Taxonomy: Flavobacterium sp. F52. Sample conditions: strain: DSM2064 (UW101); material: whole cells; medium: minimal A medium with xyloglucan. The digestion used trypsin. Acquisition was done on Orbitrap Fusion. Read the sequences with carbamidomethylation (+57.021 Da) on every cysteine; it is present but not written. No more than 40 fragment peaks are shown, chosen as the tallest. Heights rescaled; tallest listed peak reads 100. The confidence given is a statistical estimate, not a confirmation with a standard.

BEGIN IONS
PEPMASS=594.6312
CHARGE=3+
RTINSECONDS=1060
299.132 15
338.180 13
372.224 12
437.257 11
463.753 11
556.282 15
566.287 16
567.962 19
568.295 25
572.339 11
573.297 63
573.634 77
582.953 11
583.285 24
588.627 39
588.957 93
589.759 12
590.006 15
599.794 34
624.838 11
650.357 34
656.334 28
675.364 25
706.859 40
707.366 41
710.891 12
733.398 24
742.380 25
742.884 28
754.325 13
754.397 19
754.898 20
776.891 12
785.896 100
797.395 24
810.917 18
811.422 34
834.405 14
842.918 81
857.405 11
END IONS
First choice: PNSATISADKM[Oxidation]NVVYR
Match probability: 0.99
Modifications: oxidation on M11 | Formula: C75H124N22O26S | Monoisotopic mass: 1780.8778 Da | Precursor error: -3.4 ppm | Bonds covered: 13 of 15 | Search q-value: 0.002 | Observed mass: 1780.872 Da | Stretches of unproven order: N12-V13, Y15-R16
Ions assigned: y2 338.180 | y3 437.257 | y5 650.357 | y6 797.395 | y9++ 556.282 | y10++ 599.794 | y11++ 656.334 | y12++ 706.859 | y14++ 785.896 | y15++ 842.918 | b3 299.132 | b8 742.380 | b9 857.405 | y6-CH4SO 733.398 | y14-H2O++ 776.891 | y15-CH4SO++ 810.917 | y15-NH3++ 834.405 | b6-H2O 566.287 | prec-CH4SO+++ 573.297 | prec-H2O+++ 588.627 | prec-NH3+++ 588.957 | prec-CH4SO+++ isotope 573.634 | y12++ isotope 707.366 | y15-CH4SO++ isotope 811.422